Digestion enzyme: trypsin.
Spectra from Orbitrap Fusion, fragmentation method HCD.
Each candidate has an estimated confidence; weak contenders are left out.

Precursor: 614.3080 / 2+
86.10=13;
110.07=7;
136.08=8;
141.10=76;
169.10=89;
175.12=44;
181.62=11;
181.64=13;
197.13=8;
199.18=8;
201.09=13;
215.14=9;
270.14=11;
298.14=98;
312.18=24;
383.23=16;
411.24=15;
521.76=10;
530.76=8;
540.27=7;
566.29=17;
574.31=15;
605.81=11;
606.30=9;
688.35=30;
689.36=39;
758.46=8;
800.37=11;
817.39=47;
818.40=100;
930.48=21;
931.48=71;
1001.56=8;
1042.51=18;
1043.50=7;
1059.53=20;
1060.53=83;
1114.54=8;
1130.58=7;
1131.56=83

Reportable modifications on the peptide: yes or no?
Negative.

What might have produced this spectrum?
PAEIENYVHR (very strong, 99%)

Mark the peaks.
imm. L/I (86.10), imm. H (110.07), imm. Y (136.08), a2 (141.10), b2 (169.10), y1 (175.12), internal-AE (201.09), a3 (270.14), b3 (298.14), y2 (312.18), b5 (540.27), y4 (574.31), y5 (688.35), y6-NH3 (800.37), y6 (817.39), y7 (930.48), y8 (1059.53)

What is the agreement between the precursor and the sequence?
The theoretical value, m/z 614.3095, yields a relative error of -2.4 ppm.